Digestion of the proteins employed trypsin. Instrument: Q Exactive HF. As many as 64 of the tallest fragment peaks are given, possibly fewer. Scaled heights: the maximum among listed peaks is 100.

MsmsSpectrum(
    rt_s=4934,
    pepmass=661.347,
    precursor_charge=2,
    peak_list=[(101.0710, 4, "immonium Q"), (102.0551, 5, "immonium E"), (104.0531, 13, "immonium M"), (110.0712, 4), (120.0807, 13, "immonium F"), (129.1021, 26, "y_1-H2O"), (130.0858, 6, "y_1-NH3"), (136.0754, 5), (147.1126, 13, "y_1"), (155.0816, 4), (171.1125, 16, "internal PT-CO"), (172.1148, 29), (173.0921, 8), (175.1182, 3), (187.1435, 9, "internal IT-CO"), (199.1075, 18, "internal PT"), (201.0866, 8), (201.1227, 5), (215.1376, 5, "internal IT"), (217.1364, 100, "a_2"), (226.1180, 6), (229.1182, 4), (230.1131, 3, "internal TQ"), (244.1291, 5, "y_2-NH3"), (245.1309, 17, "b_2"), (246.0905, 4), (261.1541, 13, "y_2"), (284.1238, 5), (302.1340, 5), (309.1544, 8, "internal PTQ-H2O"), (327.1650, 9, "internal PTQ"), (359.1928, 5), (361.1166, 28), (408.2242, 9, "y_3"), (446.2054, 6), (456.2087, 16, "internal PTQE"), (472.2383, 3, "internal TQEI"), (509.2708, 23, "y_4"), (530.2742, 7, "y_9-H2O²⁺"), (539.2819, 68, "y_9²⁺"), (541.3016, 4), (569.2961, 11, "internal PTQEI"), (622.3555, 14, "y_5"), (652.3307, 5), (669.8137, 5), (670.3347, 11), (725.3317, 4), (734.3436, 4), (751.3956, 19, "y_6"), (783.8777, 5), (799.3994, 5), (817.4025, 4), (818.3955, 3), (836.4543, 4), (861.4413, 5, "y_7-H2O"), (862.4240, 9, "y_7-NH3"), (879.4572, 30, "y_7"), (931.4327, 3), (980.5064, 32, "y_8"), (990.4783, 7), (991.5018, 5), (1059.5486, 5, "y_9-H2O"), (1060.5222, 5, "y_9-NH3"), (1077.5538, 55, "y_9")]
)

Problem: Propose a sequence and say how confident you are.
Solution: MLPTQEITFNK, firm